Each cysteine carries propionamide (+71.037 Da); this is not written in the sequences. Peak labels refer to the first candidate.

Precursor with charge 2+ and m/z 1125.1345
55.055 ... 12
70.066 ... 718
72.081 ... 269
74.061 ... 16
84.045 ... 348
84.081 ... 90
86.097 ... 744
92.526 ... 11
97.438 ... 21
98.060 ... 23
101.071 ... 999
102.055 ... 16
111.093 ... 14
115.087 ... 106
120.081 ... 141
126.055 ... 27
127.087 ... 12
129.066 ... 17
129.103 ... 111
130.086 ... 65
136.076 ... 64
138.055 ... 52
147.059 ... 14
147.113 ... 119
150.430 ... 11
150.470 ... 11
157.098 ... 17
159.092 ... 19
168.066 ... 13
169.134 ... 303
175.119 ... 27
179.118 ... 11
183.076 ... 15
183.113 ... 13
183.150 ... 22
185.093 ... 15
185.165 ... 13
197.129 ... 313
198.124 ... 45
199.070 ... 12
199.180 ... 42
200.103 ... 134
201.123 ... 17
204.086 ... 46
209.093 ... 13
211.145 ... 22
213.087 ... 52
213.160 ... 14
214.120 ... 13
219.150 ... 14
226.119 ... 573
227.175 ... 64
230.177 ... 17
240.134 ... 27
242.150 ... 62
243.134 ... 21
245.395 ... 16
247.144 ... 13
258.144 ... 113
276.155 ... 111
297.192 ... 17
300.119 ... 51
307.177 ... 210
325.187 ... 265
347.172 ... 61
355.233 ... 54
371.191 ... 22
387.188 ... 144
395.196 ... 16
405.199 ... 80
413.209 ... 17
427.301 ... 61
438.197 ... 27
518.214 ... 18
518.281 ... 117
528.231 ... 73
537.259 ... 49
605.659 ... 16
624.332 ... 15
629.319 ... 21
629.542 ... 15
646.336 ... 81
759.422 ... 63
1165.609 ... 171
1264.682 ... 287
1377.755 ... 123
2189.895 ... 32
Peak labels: 101.071: immonium Q, 86.097: immonium L/I, 70.066: immonium P, 226.119: internal-PQ, 84.045: immonium E-H2O, 197.129: b2, 169.134: a2, 1264.682: b12, 72.081: immonium V, 325.187: b3, 307.177: b3-H2O, 1165.609: b11, 387.188: y3-H2O, 1377.755: b13, 147.113: y1, 518.281: y4, 258.144: y2-H2O, 129.103: y1-H2O, 276.155: y2, 84.081: immonium K-NH3, 646.336: y5, 405.199: y3, 528.231: internal-PDSLD, 130.086: y1-NH3, 227.175: internal-LI, 759.422: y6, 242.150: internal-LQ, 355.233: internal-ILQ, 213.087: internal-PD, 300.119: internal-PDS, 537.259: b5, 198.124: internal-PQ-CO, 199.180: internal-LI-CO, 438.197: internal-PQPD, 371.191: internal-QIE, 243.134: internal-IE, 629.319: y5-NH3, 201.123: internal-SL, 297.192: a3, 102.055: immonium E, 185.093: internal-PD-CO, 213.160: internal-IV, 185.165: internal-IV-CO, 183.113: internal-SL-H2O, 179.118: b2-H2O
Assignment: VPQPDSLDSLIVLILQIEEK
Confidence: 99%
Close rivals: -
Modifications: none
Calculated monoisotopic mass: 2248.2566 Da
Matched intensity: 85%
Protein match: Retrotransposon-like protein 1 (RTL1, A6NKG5)
Protein positions: 341-360
Species: Homo sapiens
Residues whose order the peaks leave open: V1-P2, P4-D5, S6-I11

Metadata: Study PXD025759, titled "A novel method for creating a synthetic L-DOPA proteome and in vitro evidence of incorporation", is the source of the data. The sample is from Homo sapiens. The protein sample was treated with trypsin for digestion. Tandem mass spectra were obtained on Q Exactive.